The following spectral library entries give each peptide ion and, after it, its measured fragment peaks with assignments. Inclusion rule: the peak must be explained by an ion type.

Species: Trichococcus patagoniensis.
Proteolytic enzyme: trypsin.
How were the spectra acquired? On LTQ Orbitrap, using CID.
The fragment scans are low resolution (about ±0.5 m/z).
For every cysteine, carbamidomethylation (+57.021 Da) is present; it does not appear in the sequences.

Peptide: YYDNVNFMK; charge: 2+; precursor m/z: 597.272
[850.4] 27 [y7-NH3]
[556.3] 48 [b4]
[539.3] 30 [y4]
[442.4] 100 [b3]
[424.3] 24 [b3-H2O]
Match probability: 0.95